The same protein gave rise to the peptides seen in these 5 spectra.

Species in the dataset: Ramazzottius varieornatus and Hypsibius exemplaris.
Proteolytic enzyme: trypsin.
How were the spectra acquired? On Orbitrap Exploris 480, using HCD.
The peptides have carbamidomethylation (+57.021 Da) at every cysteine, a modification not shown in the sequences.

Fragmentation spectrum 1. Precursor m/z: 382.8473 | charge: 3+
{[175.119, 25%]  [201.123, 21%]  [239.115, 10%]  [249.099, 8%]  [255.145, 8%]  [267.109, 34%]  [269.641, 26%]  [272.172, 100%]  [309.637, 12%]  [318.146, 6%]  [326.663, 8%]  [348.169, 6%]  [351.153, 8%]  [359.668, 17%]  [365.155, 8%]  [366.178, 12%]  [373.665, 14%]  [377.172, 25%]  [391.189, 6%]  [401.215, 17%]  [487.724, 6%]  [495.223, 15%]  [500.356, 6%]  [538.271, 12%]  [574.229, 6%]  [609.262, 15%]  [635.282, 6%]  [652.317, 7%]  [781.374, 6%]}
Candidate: HEVENHEPR
P(correct): 0.99
Annotation:
175.12 → y1
239.12 → a2
249.10 → b2-H2O
255.15 → y2-NH3
267.11 → b2
269.64 → y4^2
272.17 → y2
318.15 → y5-NH3^2
326.66 → y5^2
348.17 → b3-H2O
365.16 → b6-NH3^2
366.18 → b3
373.67 → b6^2
377.17 → p-NH3^3
401.22 → y3
495.22 → b4
538.27 → y4
609.26 → b5
652.32 → y5

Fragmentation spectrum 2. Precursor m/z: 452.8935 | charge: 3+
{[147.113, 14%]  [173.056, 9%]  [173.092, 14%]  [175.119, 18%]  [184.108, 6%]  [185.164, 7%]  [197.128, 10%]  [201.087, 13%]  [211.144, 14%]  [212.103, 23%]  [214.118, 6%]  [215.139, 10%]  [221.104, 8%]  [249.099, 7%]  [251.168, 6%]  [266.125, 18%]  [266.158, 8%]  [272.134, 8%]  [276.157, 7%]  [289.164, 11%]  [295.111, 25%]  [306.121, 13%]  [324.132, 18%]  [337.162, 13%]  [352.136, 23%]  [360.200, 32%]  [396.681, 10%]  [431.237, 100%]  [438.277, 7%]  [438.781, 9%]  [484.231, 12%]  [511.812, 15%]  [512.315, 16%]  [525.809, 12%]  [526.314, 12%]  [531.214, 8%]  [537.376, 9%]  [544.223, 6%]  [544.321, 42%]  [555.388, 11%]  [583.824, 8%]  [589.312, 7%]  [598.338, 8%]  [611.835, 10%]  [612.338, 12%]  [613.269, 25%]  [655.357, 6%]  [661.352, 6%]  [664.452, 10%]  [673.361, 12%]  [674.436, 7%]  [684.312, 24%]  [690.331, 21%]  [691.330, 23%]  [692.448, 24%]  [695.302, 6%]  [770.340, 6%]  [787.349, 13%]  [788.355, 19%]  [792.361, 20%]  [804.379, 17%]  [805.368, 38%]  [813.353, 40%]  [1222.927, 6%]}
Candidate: HQAFEAEIAANR
P(correct): 0.99
Annotation:
175.12 → y1
249.10 → b2-NH3
266.13 → b2
272.13 → y2-NH3
289.16 → y2
337.16 → b3
360.20 → y3
431.24 → y4
484.23 → b4
544.32 → y5
613.27 → b5
655.36 → y6-H2O
673.36 → y6
684.31 → b6
813.35 → b7

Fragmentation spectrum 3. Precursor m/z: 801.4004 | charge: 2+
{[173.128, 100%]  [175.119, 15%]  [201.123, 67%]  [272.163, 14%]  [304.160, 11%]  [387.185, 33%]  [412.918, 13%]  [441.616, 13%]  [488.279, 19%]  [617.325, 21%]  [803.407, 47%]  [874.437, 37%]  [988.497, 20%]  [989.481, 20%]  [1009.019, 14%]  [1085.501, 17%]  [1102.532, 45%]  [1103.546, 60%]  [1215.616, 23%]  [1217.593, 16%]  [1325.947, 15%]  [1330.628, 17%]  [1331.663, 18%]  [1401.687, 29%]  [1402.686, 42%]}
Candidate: SIADINNAWEALER
P(correct): 0.99
Annotation:
173.13 → a2
175.12 → y1
201.12 → b2
272.16 → b3
304.16 → y2
387.19 → b4
488.28 → y4
617.33 → y5
803.41 → y6
874.44 → y7
988.50 → y8
1085.50 → y9-NH3
1102.53 → y9
1215.62 → y10
1330.63 → y11
1401.69 → y12
1402.69 → y12 M+1

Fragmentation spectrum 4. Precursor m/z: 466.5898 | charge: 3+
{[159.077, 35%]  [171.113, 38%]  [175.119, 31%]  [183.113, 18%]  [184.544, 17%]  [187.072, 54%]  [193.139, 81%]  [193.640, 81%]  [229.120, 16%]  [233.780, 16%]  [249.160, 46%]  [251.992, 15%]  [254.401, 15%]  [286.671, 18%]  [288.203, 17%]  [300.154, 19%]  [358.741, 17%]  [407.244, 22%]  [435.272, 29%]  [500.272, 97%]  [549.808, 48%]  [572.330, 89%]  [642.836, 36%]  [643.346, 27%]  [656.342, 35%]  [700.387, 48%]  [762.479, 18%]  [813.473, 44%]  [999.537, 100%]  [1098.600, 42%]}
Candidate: LGEVGELQHFLR
P(correct): 0.99
Annotation:
159.08 → internal-GE-CO
171.11 → b2
175.12 → y1
187.07 → internal-GE
229.12 → internal-EV
286.67 → y4^2
288.20 → y2
300.15 → b3
407.24 → y6^2
435.27 → y3
500.27 → y8^2
549.81 → y9^2
572.33 → y4
642.84 → y11^2
700.39 → y5
813.47 → y6
999.54 → y8
1098.60 → y9

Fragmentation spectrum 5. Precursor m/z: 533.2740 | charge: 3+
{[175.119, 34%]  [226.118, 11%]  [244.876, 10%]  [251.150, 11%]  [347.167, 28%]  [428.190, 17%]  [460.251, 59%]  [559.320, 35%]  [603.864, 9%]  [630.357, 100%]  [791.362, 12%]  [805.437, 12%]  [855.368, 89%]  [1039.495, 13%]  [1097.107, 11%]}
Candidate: HLM(+15.99)LDNDIAVIGDR
P(correct): 0.99
Annotation:
175.12 → y1
251.15 → b2
347.17 → y3
428.19 → b7^2
460.25 → y4
559.32 → y5
630.36 → y6
855.37 → b7
1039.50 → b9

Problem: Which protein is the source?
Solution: Spectrin beta chain (RvY_15494-1, A0A1D1VWP1, Ramazzottius varieornatus).